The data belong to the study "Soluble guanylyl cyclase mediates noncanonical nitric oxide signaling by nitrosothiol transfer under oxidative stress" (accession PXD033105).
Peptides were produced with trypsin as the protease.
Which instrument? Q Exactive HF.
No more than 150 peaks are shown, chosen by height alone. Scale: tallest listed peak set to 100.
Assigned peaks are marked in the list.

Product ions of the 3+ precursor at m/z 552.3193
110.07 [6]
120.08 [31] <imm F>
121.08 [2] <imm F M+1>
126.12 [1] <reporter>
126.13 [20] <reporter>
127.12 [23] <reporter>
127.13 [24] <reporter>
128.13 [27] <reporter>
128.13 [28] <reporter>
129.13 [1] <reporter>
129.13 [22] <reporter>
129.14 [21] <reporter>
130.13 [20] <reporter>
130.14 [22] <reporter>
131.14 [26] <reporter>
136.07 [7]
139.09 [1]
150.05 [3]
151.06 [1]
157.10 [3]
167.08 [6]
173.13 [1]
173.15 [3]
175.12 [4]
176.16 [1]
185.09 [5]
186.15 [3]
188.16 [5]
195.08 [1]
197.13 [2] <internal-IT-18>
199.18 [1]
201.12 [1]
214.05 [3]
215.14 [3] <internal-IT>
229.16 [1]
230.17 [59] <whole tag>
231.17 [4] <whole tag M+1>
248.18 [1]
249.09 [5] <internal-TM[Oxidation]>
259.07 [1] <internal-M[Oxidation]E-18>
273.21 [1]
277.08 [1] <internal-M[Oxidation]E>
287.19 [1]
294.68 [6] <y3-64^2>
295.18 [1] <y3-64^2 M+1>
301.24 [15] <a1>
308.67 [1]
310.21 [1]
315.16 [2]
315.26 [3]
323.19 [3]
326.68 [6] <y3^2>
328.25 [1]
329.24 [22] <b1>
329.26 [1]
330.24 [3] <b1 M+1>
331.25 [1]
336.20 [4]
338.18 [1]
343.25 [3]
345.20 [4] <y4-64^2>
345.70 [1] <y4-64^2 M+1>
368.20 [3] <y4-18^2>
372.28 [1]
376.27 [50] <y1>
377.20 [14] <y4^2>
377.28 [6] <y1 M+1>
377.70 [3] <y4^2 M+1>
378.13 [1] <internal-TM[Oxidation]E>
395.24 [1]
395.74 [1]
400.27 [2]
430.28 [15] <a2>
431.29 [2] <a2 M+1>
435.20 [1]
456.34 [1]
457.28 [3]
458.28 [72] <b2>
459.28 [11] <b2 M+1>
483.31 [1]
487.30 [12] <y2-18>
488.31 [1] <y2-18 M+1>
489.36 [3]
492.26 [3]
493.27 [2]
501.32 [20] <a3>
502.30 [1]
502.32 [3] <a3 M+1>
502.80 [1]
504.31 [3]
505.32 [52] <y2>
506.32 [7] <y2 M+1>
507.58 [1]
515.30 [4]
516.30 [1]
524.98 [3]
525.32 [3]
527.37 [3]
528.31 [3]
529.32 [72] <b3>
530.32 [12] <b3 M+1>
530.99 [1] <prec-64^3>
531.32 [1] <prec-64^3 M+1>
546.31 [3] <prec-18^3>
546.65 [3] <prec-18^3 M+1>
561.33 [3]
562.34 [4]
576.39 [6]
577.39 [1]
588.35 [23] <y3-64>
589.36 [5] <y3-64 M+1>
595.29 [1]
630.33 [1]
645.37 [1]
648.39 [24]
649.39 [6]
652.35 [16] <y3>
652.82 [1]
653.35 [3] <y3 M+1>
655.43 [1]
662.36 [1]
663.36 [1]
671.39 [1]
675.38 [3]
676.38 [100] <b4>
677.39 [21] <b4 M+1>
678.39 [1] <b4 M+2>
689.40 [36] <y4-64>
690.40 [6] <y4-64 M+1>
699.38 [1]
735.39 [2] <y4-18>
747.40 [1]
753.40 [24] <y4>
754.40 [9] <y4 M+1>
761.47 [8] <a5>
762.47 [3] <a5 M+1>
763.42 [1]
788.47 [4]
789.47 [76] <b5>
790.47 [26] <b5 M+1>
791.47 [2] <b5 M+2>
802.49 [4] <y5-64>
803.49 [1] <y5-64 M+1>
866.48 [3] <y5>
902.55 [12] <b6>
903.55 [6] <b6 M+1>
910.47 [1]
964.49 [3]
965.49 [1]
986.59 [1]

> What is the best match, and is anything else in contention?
{"[TMT6plex]-VEAFLITM[Oxidation]EK[TMT6plex]": "99%"}
Likely co-fragmented peptide: [TMT6plex]-GITFDSGGISIK[TMT6plex] (3+, m/z 551.66): 400.27 [b2]; 489.36 [y2]; 576.39 [y3]; 648.39 [b4]; 763.42 [b5]; 964.49 [b8]